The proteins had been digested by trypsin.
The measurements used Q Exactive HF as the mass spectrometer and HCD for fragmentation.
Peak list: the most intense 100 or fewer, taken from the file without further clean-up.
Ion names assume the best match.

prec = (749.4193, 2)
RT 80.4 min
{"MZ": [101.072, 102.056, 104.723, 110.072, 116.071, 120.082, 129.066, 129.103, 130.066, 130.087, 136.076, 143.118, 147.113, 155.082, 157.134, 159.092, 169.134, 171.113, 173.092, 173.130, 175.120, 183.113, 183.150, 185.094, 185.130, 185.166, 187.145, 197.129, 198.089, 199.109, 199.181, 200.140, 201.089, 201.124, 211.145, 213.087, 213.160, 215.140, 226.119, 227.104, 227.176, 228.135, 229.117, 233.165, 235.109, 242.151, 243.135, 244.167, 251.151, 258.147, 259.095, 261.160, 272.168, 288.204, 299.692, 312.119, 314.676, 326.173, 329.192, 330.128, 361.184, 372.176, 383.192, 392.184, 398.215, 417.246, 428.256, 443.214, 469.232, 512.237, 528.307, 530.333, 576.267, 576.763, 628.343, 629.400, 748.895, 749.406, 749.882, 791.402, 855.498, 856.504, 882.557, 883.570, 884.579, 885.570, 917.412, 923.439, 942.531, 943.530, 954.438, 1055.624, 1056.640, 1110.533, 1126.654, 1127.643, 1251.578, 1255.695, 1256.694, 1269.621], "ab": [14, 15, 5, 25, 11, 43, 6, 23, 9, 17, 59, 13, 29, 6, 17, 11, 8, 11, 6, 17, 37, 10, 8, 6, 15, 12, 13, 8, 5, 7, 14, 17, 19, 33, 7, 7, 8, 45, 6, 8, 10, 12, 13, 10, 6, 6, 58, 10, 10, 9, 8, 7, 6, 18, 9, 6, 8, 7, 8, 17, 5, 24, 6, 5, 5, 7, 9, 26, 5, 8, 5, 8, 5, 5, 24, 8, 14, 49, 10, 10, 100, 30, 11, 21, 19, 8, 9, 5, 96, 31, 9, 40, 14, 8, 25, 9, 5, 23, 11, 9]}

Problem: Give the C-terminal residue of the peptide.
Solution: Residue: arginine (R).

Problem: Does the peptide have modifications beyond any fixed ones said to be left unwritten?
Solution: No, none.

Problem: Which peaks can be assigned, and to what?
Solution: 102.056 imm. E, 175.120 y1, 215.140 a2, 243.135 b2, 288.204 y2, 312.119 internal EEA-H2O, 326.173 internal PEV, 330.128 internal EEA, 372.176 b3, 417.246 y3, 428.256 y7²⁺, 443.214 b4, 528.307 y9²⁺, 530.333 y4, 628.343 y11²⁺, 629.400 y5, 855.498 y7, 856.504 y7 M+1, 942.531 y8, 943.530 y8 M+1, 1055.624 y9, 1126.654 y10, 1255.695 y11, 1256.694 y11 M+1

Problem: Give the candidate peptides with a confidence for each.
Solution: LEEALSPEVLELR - very strong, 99%